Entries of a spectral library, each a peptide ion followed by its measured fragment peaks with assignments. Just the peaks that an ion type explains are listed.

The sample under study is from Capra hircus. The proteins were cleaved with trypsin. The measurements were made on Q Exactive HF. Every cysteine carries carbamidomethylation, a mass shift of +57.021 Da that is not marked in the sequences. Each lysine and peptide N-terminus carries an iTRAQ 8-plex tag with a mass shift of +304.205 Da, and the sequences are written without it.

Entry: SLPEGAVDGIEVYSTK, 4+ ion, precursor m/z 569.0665
136.0758 : 100 immonium Y
505.3254 : 61 b2
392.2411 : 42 b1
451.3152 : 38 y1
639.3944 : 34 y3
859.4794 : 28 b6
487.3172 : 23 b2-18
227.1026 : 22 internal PE
552.3597 : 22 y2
284.1244 : 19 internal PEG
788.4362 : 18 b5
1130.5947 : 18 b9
102.0549 : 18 immonium E
802.4611 : 17 y4
477.3327 : 15 a2
199.1083 : 13 internal PE-28
305.2091 : 12 intact tag
143.1181 : 10 internal AV-28
286.1396 : 10 internal AVD
355.1614 : 9 internal PEGA
171.1137 : 9 internal AV
731.4191 : 8 b4
Confidence: 0.99

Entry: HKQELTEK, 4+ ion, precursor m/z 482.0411
110.0713 : 100 immonium H
334.8789 : 38 b3^3+
221.6373 : 31 b1^2+
437.7854 : 30 b2^2+
305.2082 : 28 intact tag
451.3141 : 22 y1
377.8931 : 22 b4^3+
442.2662 : 15 b1
101.0708 : 13 immonium Q
292.1931 : 13 b2^3+
681.4064 : 10 y3
580.3597 : 10 y2
102.0549 : 9 immonium E
566.3369 : 8 b4^2+
Confidence: 0.99